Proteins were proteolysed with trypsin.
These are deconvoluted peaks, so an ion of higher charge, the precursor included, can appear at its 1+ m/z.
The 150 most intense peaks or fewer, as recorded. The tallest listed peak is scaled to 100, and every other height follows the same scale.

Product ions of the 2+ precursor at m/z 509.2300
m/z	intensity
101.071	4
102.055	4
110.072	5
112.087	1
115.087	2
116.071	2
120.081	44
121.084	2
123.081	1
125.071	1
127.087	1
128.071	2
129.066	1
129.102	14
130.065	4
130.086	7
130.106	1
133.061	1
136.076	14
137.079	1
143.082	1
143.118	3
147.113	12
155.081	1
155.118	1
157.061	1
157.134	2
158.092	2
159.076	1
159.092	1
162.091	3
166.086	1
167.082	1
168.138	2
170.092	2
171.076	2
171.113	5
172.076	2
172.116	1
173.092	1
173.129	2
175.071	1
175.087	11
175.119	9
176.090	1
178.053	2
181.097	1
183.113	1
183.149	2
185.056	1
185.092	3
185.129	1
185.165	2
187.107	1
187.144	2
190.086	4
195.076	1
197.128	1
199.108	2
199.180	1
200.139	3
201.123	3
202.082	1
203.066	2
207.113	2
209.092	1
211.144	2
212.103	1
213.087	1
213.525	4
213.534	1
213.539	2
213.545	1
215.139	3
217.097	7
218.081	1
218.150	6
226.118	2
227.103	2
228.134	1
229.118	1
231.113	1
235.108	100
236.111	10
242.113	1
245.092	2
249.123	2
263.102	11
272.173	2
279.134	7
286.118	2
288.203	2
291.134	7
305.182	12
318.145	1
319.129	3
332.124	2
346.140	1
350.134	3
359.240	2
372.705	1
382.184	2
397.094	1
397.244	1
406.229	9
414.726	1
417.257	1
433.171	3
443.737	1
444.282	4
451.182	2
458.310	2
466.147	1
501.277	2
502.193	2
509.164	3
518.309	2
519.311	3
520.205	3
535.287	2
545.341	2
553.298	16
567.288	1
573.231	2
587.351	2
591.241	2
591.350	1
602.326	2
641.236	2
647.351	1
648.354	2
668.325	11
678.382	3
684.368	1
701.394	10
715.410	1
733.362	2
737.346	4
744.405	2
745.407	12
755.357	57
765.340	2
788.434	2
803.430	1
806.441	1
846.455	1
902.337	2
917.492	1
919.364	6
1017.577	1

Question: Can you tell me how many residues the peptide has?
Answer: Its length is 9 residues.

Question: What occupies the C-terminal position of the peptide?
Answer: Lysine (K).

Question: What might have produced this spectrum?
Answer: DFSDFTSAK
Chance of being right: 99%

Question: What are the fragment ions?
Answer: imm(F) = 120.081, imm(F) iso1 = 121.084, y1-H2O+ = 129.102, y1-NH3+ = 130.086, y1-H2O+ iso1 = 130.106, y1+ = 147.113, int. SA = 159.076, int. SD-CO = 175.071, int. SD-H2O = 185.056, y2-H2O+ = 200.139, y2-NH3+ = 201.123, int. SD = 203.066, y2+ = 218.150, int. FT-H2O = 231.113, a2+ = 235.108, a2+ iso1 = 236.111, b2-H2O+ = 245.092, int. FT = 249.123, b2+ = 263.102, y3+ = 305.182, b3-H2O+ = 332.124, b3+ = 350.134, y4+ = 406.229, int. SDFT = 451.182, y5-H2O+ = 535.287, y5+ = 553.298, y6+ = 668.325, y7-H2O+ = 737.346, y7+ = 755.357